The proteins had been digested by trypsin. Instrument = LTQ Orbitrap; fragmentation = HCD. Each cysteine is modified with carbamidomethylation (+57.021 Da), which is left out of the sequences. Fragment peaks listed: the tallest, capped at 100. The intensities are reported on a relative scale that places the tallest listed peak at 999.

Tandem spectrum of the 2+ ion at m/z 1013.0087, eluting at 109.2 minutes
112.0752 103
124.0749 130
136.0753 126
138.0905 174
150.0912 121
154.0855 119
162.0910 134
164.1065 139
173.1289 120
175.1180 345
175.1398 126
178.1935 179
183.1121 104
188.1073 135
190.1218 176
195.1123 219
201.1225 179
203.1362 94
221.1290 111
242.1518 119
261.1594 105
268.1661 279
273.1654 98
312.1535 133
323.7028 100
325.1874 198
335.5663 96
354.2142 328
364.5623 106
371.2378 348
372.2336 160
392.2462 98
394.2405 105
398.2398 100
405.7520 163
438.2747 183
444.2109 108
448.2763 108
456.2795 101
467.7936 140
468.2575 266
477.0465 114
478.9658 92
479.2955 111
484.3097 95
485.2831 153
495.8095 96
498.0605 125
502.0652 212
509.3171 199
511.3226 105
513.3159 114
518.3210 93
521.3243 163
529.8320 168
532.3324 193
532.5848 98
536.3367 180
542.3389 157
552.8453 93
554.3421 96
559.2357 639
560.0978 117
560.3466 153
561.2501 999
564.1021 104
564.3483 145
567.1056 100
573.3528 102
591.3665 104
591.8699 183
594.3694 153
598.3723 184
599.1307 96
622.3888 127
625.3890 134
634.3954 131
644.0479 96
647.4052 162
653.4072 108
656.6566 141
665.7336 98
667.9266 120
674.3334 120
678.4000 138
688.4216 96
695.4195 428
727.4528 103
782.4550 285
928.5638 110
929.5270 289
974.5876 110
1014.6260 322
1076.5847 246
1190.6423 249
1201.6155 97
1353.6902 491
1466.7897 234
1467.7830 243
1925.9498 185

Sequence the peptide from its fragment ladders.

Given a precursor m/z of 1013.0087 and a charge of 2+, the neutral mass equals 2024.003 Da.

y-ion series, C-terminus onward, starting at 19.018 (water plus a proton):
y1 175.1180: +156.1002 = R
y3 371.2378: +196.1198 = a gap (could be P + V, in either order)
y4 485.2831: +114.0453 = N
y5 598.3723: +113.0892 = L/I
y6 695.4195: +97.0472 = P
y7 782.4550: +87.0355 = S
y8 929.5270: +147.0720 = F
y9 1076.5847: +147.0577 = F
y10 1190.6423: +114.0576 = N
y11 1353.6902: +163.0479 = Y
y12 1466.7897: +113.0995 = L/I
y 1925.9498: +459.1601 = a stretch that the mass alone does not identify
Spacing between the final y ion and MH+: 99.06 = a gap consistent with V

b ladder (N-terminus first), start = proton (1.007):
b2 201.1225: +200.1152 = a gap (could be L/I + S, or T + V, in either order)
b4 444.2109: +243.0884 = a gap (could be D + Q, or E + N, or G + W, in either order)
b5 559.2357: +115.0248 = D

Joining the ladders at b 201.1225 and y 1925.9498: 101.05 = T

From these steps alone: [99.06 Da]T[243.0884 Da]DLYNFFSPLN[196.1198 Da]R. L is written for L/I.

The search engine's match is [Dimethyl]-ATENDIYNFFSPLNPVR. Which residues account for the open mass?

[Dimethyl]-A weighs 99.068, for the gap of 99.06.
EN weighs 243.086, for the gap of 243.0884.
PV weighs 196.121, for the gap of 196.1198.
Peptide mass: 2024.000 Da (calculated).

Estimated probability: 90%
Fragment ions: immonium Y (136.0753), a2+ (173.1289), y1+ (175.1180), b2-H2O+ (183.1121), b2+ (201.1225), b3-H2O+ (312.1535), internal-PLN (325.1874), y3-NH3+ (354.2142), y3+ (371.2378), b4+ (444.2109), y4-NH3+ (468.2575), y4+ (485.2831), b5+ (559.2357), y5+ (598.3723), y6-NH3+ (678.4000), y6+ (695.4195), y7+ (782.4550), y8+ (929.5270), y9+ (1076.5847), y10+ (1190.6423), y11+ (1353.6902), y12+ (1466.7897), y12+ isotope (1467.7830), y16+ (1925.9498)